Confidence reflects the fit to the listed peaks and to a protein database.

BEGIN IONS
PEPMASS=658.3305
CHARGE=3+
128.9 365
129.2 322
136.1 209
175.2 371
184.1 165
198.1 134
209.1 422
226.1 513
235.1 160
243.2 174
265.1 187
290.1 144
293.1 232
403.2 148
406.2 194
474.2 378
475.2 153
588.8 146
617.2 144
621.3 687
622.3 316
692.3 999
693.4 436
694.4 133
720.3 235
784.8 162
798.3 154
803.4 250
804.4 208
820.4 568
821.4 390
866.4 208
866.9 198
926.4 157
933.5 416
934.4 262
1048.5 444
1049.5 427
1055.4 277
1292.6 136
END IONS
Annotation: y1 +R 175.2; y2 +D 290.1; y3 +L 403.2; y4 +A 474.2; y5 +F 621.3; y6 +A 692.3; y7 +Q 820.4; y8 +L 933.5; y9 +D 1048.5; y10^2 +K 588.8; y12^2 +FD 720.3; y13^2 +E 784.8; y14^2 +Y 866.4; b2 +NK 243.2; b3 +Y 406.2; y7-NH3 803.4; imm. Y 136.1; y4 M+1 475.2; y5 M+1 622.3; y6 M+1 693.4; y7 M+1 821.4; y8 M+1 934.4
Leading candidate: NKYEFDKDLQAFALDR
Conf.: firm
PTMs: none | Chemical formula: C89H133N23O28 | Backbone bonds with an ion: 13 of 15 | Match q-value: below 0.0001 | Protein's organism: Trichodesmium erythraeum | Residues the ladder does not order: N1-K2, F5-D6

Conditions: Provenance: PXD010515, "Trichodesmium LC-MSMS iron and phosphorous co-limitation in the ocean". Material from Trichodesmium erythraeum IMS101 was analysed. The sample: strain: IMS101. The proteins were cleaved with trypsin. Spectra were acquired on Orbitrap Fusion. The fragment scans are low resolution (about ±0.5 m/z).